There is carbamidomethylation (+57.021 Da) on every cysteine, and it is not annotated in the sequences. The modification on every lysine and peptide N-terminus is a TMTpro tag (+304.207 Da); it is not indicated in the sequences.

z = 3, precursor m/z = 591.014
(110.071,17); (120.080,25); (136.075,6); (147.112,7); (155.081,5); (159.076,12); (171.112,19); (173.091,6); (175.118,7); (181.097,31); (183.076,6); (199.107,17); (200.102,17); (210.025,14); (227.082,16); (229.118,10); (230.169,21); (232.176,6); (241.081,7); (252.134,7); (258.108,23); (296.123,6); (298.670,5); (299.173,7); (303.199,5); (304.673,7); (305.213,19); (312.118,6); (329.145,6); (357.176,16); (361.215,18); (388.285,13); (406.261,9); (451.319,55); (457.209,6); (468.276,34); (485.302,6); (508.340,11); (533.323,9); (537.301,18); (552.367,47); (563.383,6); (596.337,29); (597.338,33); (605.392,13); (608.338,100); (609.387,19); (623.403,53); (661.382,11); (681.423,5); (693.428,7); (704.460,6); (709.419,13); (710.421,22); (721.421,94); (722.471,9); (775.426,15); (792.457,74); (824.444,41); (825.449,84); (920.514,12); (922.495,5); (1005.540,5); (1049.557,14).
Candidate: TMALAQEVATK (almost certain, 99%)
Formula: C65[13C]14H137N15[15N]4O23S
Theoretical neutral mass: 1770.0207 Da
Cleavages seen: 10 of 10
Neutral mass: 1770.020 Da
Stretches of unproven order: none
Annotation: 155.081 int. AT-H2O, 171.112 int. VA, 173.091 int. AT, 200.102 int. AQ, 229.118 int. EV, 258.108 int. QE, 303.199 y(3)-H2O++, 305.213 intact tag, 329.145 int. AQE, 357.176 int. QEV, 406.261 b(1), 451.319 y(1), 537.301 b(2), 552.367 y(2), 605.392 y(3)-H2O, 608.338 b(3), 623.403 y(3), 693.428 a(4), 704.460 y(4)-H2O, 721.421 b(4), 722.471 y(4), 792.457 b(5), 920.514 b(6), 1049.557 b(7)

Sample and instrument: The protease used was trypsin. The instrument in this experiment was Orbitrap Exploris 480. Fragment peaks have been charge-reduced to 1+ wherever their charge could be determined.